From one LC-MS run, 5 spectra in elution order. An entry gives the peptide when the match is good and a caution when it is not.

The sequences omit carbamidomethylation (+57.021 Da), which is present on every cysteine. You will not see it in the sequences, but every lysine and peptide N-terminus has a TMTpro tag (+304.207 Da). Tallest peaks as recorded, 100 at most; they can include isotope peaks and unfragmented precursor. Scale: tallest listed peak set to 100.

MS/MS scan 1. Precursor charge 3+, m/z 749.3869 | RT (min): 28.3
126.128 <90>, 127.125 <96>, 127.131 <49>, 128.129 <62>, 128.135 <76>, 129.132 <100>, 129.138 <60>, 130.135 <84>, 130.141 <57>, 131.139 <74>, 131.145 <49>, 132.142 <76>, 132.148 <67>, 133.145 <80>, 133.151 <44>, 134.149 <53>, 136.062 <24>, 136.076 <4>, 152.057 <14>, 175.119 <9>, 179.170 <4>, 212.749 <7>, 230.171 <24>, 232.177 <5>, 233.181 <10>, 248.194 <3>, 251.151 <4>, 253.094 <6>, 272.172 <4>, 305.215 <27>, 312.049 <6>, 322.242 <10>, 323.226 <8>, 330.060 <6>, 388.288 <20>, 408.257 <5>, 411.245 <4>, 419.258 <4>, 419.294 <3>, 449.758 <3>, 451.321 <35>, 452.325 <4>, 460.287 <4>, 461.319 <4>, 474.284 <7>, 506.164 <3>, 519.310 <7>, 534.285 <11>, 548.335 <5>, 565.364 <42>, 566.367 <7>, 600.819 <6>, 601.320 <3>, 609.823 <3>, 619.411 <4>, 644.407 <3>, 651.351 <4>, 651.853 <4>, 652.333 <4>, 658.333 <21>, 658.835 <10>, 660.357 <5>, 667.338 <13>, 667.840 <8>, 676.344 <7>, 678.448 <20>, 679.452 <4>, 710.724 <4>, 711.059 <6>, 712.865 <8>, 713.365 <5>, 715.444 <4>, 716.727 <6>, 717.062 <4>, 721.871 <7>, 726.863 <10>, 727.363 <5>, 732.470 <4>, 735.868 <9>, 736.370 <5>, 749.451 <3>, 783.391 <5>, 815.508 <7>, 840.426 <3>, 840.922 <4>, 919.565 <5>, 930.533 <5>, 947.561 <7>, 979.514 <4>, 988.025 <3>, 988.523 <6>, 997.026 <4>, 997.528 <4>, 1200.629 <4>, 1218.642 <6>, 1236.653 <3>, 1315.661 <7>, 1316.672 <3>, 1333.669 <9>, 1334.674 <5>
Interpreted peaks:
tag reporter 126.13
tag reporter 127.13
tag reporter 127.13
tag reporter 128.13
tag reporter 128.14
tag reporter 129.13
tag reporter 129.14
tag reporter 130.14
tag reporter 130.14
tag reporter 131.14
tag reporter 131.15
tag reporter 132.14
tag reporter 132.15
tag reporter 133.15
tag reporter 133.15
tag reporter 134.15
whole tag 305.22
y4++ 408.26
y1+ 451.32
y1+ iso1 452.33
b1+ 461.32
b6++ 474.28
y2-NH3+ 548.34
y2+ 565.36
y2+ iso1 566.37
b9-H3PO4++ 609.82
b3-NH3+ 644.41
b10-H3PO4++ 667.34
b10-H3PO4++ iso1 667.84
y3+ 678.45
y3+ iso1 679.45
b4-NH3+ 715.44
precursor-H3PO4+++ 716.73
precursor-H3PO4+++ iso1 717.06
b4+ 732.47
b11-H3PO4++ 735.87
b11-H3PO4++ iso1 736.37
y4+ 815.51
a6+ 919.57
y5+ 930.53
b6+ 947.56
b9-H3PO4+ 1218.64
b10-H3PO4+ 1333.67
b10-H3PO4+ iso1 1334.67
Possible identities:
  RSLASQSS[Phospho]DDHLNK (60%)
  RSLASQS[Phospho]SDDHLNK (35%)
The peaks do not settle the modification site.

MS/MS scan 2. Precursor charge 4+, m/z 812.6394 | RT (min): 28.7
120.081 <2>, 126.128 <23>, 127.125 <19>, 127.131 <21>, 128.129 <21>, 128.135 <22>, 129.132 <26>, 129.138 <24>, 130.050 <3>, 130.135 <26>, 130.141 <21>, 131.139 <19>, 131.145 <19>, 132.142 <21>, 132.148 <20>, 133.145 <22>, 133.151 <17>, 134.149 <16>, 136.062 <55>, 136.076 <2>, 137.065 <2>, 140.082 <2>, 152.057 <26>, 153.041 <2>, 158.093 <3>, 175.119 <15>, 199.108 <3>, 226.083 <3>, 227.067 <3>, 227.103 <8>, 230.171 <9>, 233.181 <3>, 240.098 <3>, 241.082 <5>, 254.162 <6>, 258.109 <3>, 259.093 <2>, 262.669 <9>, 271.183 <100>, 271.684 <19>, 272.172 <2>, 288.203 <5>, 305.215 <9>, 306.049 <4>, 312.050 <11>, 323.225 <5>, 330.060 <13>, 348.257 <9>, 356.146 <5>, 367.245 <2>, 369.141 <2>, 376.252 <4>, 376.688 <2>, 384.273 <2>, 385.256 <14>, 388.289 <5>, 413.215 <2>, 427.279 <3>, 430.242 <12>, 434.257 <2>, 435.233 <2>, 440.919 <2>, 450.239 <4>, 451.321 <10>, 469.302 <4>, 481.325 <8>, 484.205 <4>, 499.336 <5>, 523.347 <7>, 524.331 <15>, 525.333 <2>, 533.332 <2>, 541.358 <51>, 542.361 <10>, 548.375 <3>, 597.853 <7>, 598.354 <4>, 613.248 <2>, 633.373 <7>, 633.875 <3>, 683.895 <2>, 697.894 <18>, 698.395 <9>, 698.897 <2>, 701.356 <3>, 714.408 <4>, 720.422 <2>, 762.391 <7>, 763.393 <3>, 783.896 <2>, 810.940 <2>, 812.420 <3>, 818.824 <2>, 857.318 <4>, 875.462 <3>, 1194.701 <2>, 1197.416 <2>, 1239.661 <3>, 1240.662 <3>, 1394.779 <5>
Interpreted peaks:
tag reporter 126.13
tag reporter 127.13
tag reporter 127.13
tag reporter 128.13
tag reporter 128.14
tag reporter 129.13
tag reporter 129.14
tag reporter 130.14
tag reporter 130.14
tag reporter 131.14
tag reporter 131.15
tag reporter 132.14
tag reporter 132.15
tag reporter 133.15
tag reporter 133.15
tag reporter 134.15
y1-NH3+ 158.09
y1+ 175.12
int. EP-CO 199.11
int. EP 227.10
int. EQ-H2O 240.10
int. EE-H2O 241.08
int. PR 254.16
int. EQ 258.11
int. EE 259.09
y4-NH3++ 262.67
y4++ 271.18
y4++ iso1 271.68
y2+ 288.20
whole tag 305.22
a1+ 348.26
int. EPE 356.15
int. PRL 367.25
b1+ 376.25
y3-NH3+ 427.28
y8-H3PO4++ 450.24
b3++ 469.30
int. PEEQ 484.21
y4-H2O+ 523.35
y4-NH3+ 524.33
y4-NH3+ iso1 525.33
b4++ 533.33
y4+ 541.36
y4+ iso1 542.36
b5++ 597.85
b5++ iso1 598.35
int. PEEQE 613.25
b6++ 633.37
b6++ iso1 633.88
b7++ 697.89
b7++ iso1 698.40
b7++ iso2 698.90
b9++ 810.94
b10++ 875.46
b5+ 1194.70
b7+ 1394.78
Possible identities:
  AKEQEAEPEEQEEDS[Phospho]SSDPRLR (35%)
  AKEQEAEPEEQEEDSS[Phospho]SDPRLR (35%)
  AKEQEAEPEEQEEDSSS[Phospho]DPRLR (25%)
The peaks do not settle the modification site.

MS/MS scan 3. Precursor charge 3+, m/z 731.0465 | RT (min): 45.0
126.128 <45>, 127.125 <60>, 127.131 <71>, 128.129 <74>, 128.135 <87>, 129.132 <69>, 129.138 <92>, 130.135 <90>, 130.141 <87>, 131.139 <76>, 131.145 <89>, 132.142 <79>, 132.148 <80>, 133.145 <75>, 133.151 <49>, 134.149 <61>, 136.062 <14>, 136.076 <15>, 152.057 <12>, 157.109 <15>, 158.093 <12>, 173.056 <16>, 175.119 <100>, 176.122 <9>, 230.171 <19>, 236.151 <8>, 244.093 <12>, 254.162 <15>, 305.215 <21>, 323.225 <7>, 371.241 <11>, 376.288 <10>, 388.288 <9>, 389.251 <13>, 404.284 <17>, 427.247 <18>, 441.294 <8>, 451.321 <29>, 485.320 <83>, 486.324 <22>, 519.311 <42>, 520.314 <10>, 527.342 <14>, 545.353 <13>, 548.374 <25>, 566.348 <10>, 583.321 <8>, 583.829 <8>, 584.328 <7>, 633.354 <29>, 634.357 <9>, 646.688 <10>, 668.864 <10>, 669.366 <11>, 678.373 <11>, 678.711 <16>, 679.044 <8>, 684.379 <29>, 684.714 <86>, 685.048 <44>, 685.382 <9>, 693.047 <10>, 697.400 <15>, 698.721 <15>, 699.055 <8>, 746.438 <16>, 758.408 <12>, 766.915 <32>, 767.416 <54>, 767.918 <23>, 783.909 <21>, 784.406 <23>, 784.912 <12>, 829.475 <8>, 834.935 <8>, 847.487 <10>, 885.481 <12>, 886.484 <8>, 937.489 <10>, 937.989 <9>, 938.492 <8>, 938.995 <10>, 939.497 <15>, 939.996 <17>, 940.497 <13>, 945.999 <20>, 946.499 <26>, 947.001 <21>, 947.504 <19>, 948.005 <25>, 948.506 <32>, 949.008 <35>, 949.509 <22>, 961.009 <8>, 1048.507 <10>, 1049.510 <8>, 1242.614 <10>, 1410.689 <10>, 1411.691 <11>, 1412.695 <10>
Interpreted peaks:
tag reporter 126.13
tag reporter 127.13
tag reporter 127.13
tag reporter 128.13
tag reporter 128.14
tag reporter 129.13
tag reporter 129.14
tag reporter 130.14
tag reporter 130.14
tag reporter 131.14
tag reporter 131.15
tag reporter 132.14
tag reporter 132.15
tag reporter 133.15
tag reporter 133.15
tag reporter 134.15
imm Y 136.08
y1-H2O+ 157.11
y1-NH3+ 158.09
y1+ 175.12
y1+ iso1 176.12
whole tag 305.22
int. TLR 371.24
a1+ 376.29
b1+ 404.28
b2+ 519.31
b2+ iso1 520.31
y4-H2O+ 527.34
y4+ 545.35
int. PDTLR 583.32
b7++ 583.83
b7++ iso1 584.33
b3+ 633.35
b3+ iso1 634.36
b9-H3PO4++ 668.86
b9-H3PO4++ iso1 669.37
b4+ 746.44
b5-H2O+ 829.48
b5+ 847.49
Possible identities:
  VDNLTYRTS[Phospho]PDTLRR (75%)
  VDNLTYRT[Phospho]SPDTLRR (20%)
  VDNLTYRTSPDT[Phospho]LRR (5%)
The peaks do not settle the modification site.

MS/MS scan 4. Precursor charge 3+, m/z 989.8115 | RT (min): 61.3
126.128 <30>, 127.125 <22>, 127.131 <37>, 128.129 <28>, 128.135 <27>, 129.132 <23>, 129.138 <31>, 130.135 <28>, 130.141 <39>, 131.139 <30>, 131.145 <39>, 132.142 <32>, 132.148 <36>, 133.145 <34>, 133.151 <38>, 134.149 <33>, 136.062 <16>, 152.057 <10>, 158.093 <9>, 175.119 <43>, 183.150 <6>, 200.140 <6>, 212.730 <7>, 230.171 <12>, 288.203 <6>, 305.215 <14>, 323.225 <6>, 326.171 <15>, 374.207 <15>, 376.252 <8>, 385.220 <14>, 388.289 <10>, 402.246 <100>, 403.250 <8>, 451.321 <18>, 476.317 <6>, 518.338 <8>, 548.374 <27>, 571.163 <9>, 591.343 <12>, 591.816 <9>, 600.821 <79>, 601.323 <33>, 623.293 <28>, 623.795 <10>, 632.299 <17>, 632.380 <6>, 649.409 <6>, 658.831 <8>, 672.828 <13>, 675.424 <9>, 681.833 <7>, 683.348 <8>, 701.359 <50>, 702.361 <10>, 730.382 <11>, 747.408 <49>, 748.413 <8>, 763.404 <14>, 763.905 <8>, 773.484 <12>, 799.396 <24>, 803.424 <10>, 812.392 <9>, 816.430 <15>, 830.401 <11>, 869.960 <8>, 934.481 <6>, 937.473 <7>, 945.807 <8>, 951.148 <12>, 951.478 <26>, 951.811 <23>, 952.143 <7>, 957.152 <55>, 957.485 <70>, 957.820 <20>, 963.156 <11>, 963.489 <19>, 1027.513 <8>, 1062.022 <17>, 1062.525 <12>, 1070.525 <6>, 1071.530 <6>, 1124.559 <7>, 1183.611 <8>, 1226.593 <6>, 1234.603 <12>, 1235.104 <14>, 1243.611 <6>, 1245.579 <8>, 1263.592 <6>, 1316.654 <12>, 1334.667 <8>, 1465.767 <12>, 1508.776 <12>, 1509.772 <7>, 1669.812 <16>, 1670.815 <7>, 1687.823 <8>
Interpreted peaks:
tag reporter 126.13
tag reporter 127.13
tag reporter 127.13
tag reporter 128.13
tag reporter 128.14
tag reporter 129.13
tag reporter 129.14
tag reporter 130.14
tag reporter 130.14
tag reporter 131.14
tag reporter 131.15
tag reporter 132.14
tag reporter 132.15
tag reporter 133.15
tag reporter 133.15
tag reporter 134.15
y1-NH3+ 158.09
y1+ 175.12
y2+ 288.20
whole tag 305.22
int. PLD 326.17
b4++ 374.21
y3-NH3+ 385.22
y3+ 402.25
y3+ iso1 403.25
b2+ 518.34
y10-H2O++ 591.82
y10++ 600.82
y10++ iso1 601.32
b9-H3PO4++ 623.29
b9-H3PO4++ iso1 623.80
b3+ 632.38
b10-H3PO4++ 672.83
y6-H2O+ 683.35
y6+ 701.36
y6+ iso1 702.36
b4-NH3+ 730.38
b4+ 747.41
b4+ iso1 748.41
y13++ 763.40
y13++ iso1 763.91
y7-H2O+ 812.39
b5-H3PO4+ 816.43
y7+ 830.40
y15++ 869.96
y16++ 934.48
precursor-H3PO4+++ 957.15
precursor-H3PO4+++ iso1 957.49
precursor-H3PO4+++ iso2 957.82
y18++ 1027.51
y19-H3PO4++ 1062.02
y19-H3PO4++ iso1 1062.53
y9-NH3+ 1070.53
y9-NH3+ iso1 1071.53
y10-NH3+ 1183.61
b20-H3PO4++ 1234.60
b20-H3PO4++ iso1 1235.10
b9-H3PO4+ 1245.58
y13-NH3+ 1508.78
y13-NH3+ iso1 1509.77
b13-H3PO4+ 1669.81
b13-H3PO4+ iso1 1670.82
Possible identities:
  GRNDS[Phospho]GEENVPLDLTREPSDNLR (99%)
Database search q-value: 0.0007

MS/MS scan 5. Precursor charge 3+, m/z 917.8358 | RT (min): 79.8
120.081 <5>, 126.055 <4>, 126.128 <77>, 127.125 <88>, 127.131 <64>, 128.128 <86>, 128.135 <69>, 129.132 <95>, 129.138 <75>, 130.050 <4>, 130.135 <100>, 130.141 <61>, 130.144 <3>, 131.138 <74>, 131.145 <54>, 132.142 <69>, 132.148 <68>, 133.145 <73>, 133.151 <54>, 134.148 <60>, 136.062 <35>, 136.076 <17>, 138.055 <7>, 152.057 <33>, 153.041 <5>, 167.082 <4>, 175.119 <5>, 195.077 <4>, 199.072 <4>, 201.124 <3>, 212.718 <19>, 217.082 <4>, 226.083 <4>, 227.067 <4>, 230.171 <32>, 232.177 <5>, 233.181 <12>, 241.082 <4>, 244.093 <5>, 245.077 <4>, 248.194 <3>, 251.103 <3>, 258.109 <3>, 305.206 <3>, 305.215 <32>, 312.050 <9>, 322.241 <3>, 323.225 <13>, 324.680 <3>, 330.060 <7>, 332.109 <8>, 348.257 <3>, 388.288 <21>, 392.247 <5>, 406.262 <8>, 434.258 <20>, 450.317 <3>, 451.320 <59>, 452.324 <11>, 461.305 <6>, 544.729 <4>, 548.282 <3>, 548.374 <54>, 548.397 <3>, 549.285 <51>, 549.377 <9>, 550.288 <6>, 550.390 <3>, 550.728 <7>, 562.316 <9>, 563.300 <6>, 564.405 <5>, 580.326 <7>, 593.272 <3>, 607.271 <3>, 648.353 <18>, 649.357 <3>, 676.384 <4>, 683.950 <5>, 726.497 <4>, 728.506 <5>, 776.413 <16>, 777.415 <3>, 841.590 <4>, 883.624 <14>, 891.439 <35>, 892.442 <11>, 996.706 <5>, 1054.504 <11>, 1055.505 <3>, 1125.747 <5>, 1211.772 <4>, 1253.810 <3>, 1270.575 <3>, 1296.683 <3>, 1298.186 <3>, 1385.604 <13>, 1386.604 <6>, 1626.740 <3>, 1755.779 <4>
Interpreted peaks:
tag reporter 126.13
tag reporter 127.13
tag reporter 127.13
tag reporter 128.13
tag reporter 128.14
tag reporter 129.13
tag reporter 129.14
tag reporter 130.14
tag reporter 130.14
tag reporter 130.14
tag reporter 131.14
tag reporter 131.15
tag reporter 132.14
tag reporter 132.15
tag reporter 133.15
tag reporter 133.15
tag reporter 134.15
imm Y 136.08
whole tag 305.22
int. SED 332.11
a1+ 406.26
b1+ 434.26
y1+ 451.32
y1+ iso1 452.32
b2+ 549.29
b2+ iso1 550.29
b3+ 648.35
b3+ iso1 649.36
y6++ 683.95
b4+ 776.41
b4+ iso1 777.42
y2+ 883.62
b5+ 891.44
b5+ iso1 892.44
y3+ 996.71
b6+ 1054.50
b6+ iso1 1055.51
y4+ 1125.75
y5+ 1253.81
b8+ 1270.58
b9+ 1385.60
b9+ iso1 1386.60
b11+ 1626.74
b12+ 1755.78
Possible identities:
  EDVQDYSEDLQEIKK (99%)
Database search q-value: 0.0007

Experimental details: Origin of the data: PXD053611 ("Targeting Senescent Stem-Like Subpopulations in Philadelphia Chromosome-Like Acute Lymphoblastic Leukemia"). Sample origin: Mus musculus. Conditions of this sample: run type: fraction series; material: leukemia cells from xenograft; health: CRLF2-rearranged Ph-like B-cell acute lymphoblastic leukemia; treatment: ruxolitinib in vivo; extract: TiO2 phosphopeptide enrichment; mixed channels: ruxolitinib 0, 3, 7, 28, 56 days in two xenograft models; fraction: 3. Proteolytic enzyme: trypsin. The mass spectrometer used was Q Exactive HF, with HCD as the fragmentation method.